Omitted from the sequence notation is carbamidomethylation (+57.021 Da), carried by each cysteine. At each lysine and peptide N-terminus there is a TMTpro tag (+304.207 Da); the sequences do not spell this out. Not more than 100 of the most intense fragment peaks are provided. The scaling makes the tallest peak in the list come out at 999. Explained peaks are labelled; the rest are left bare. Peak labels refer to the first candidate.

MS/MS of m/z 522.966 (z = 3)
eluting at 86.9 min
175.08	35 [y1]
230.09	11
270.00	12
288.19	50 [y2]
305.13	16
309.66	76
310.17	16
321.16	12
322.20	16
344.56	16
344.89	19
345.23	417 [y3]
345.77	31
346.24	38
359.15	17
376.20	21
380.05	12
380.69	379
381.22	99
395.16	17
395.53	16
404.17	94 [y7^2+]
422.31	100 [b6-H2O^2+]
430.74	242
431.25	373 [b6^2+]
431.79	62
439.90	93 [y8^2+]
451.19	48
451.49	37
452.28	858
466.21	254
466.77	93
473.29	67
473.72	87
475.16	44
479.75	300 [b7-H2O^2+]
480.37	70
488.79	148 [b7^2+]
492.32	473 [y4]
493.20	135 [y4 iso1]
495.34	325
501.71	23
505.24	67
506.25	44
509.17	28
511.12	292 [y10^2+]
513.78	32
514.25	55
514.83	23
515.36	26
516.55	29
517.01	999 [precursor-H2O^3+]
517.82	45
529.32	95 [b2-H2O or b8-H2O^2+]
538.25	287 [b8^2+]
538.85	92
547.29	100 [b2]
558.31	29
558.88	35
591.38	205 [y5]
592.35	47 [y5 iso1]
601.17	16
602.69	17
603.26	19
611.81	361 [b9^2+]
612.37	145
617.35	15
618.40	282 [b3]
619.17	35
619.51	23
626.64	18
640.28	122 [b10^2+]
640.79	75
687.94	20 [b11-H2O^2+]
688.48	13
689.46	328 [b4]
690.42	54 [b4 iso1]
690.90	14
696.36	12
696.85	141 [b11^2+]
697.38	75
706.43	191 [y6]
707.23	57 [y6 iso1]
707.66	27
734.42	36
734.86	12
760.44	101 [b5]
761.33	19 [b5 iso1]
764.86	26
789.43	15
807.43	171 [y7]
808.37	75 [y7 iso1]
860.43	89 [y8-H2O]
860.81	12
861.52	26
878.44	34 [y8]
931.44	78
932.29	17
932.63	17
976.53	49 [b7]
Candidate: ELAAATDVFGLR, probability 99%
Elemental formula: C64[13C]7H116N16[15N]2O21 | Calculated monoisotopic mass: 1565.8738 Da | Explained intensity: 60% | Bond coverage: 10 of 11 | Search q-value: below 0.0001 | Protein's organism: Streptomyces formicae | Neutral mass: 1565.876 Da | Residues whose order the peaks leave open: E1-L2

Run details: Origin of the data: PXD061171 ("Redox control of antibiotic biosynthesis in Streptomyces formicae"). The sample is from Streptomyces formicae. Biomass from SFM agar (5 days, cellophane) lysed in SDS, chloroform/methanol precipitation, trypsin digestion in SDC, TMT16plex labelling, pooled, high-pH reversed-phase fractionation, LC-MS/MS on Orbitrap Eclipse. Recorded for this sample: material: whole-cell biomass; medium: SFM agar; time: 5 days growth. Proteins were subjected to digestion with trypsin. Mass spectrometer Orbitrap Eclipse, fragmentation CID. MS2 resolution: low (0.5 m/z tolerance).